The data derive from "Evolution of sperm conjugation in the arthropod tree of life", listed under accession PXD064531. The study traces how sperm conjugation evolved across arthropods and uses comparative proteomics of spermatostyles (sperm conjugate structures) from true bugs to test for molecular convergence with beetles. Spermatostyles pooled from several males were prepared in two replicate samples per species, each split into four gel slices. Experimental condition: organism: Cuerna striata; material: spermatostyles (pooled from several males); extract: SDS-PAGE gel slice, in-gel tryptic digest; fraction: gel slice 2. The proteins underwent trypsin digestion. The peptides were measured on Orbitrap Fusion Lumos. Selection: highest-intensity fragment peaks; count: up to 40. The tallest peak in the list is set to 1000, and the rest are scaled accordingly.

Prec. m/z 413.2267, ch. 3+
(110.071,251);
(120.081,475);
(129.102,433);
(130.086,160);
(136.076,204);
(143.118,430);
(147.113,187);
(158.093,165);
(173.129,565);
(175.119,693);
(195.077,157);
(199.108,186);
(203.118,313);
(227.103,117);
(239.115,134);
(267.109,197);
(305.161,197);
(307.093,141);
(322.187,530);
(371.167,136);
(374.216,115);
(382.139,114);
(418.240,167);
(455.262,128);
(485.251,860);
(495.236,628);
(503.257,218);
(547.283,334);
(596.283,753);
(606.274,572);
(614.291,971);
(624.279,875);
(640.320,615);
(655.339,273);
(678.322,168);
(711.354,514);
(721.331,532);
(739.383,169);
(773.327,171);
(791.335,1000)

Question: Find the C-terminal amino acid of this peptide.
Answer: That is arginine (R).

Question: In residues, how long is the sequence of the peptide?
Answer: A total of 11 residues.

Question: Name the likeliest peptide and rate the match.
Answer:
* SLIGQVHEAQR (high)

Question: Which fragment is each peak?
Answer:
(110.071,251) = imm H;
(120.081,475) = ?;
(129.102,433) = ?;
(130.086,160) = ?;
(136.076,204) = ?;
(143.118,430) = ?;
(147.113,187) = ?;
(158.093,165) = y1-NH3;
(173.129,565) = a2;
(175.119,693) = y1;
(195.077,157) = ?;
(199.108,186) = ?;
(203.118,313) = ?;
(227.103,117) = ?;
(239.115,134) = ?;
(267.109,197) = ?;
(305.161,197) = ?;
(307.093,141) = ?;
(322.187,530) = ?;
(371.167,136) = ?;
(374.216,115) = y3;
(382.139,114) = ?;
(418.240,167) = ?;
(455.262,128) = ?;
(485.251,860) = y4-H2O;
(495.236,628) = ?;
(503.257,218) = y4;
(547.283,334) = ?;
(596.283,753) = ?;
(606.274,572) = ?;
(614.291,971) = ?;
(624.279,875) = ?;
(640.320,615) = y5;
(655.339,273) = ?;
(678.322,168) = ?;
(711.354,514) = ?;
(721.331,532) = ?;
(739.383,169) = y6;
(773.327,171) = ?;
(791.335,1000) = ?

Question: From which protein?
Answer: Hemocyanin C-terminal domain-containing protein (g.447, A0A1B6GMZ9, Cuerna arida), residues 30 to 40.

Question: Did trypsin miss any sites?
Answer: No missed cleavages.

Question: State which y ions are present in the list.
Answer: y1, y3, y4, y5 and y6.

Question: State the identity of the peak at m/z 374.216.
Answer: The annotation at m/z 374.216 is y3, which stands for the last 3 residues (AQR), charge 1+.